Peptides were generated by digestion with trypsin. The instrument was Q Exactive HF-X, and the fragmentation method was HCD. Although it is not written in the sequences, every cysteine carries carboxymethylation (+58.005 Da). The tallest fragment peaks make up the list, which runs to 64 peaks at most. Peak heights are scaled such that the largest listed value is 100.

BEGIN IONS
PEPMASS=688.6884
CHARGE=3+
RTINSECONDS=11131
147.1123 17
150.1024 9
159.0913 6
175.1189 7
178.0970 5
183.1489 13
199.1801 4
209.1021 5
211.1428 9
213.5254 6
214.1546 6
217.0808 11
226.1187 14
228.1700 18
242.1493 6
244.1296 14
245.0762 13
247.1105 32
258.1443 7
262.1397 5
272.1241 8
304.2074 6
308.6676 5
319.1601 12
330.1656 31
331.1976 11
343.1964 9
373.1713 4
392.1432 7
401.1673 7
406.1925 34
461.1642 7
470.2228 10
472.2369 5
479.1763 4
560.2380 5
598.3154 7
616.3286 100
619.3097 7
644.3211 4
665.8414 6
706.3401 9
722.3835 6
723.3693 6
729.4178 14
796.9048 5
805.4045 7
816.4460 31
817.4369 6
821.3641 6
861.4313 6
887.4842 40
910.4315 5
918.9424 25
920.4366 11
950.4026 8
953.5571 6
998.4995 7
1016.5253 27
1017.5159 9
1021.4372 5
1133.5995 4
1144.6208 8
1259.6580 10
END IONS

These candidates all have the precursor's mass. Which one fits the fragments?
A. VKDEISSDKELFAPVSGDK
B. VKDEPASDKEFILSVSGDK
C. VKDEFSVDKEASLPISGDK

The peptide is VKDEFSVDKEASLPISGDK (C). How many b and y ions match? 10 for A, 10 for B and 23 for C.

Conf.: confident, 99%
Matched peaks: 147.11 y1, 211.14 b2-NH3, 217.08 int(DE-CO), 228.17 b2, 244.13 y2-H2O, 245.08 int(DE), 258.14 int(KE), 262.14 y2, 308.67 y6^2, 319.16 y3, 343.20 b3, 373.17 int(KDE), 392.14 int(DEF), 406.19 y4, 470.22 int(PISGD), 472.24 b4, 479.18 int(DEFS), 598.32 y6-H2O, 616.33 y6, 619.31 b5, 706.34 b6, 723.37 y14^2, 729.42 y7, 796.90 y15^2, 805.40 b7, 816.45 y8, 861.43 y16^2, 887.48 y9, 910.43 y17-NH3^2, 918.94 y17^2, 920.44 b8, 998.50 y10-H2O, 1016.53 y10, 1144.62 y11, 1259.66 y12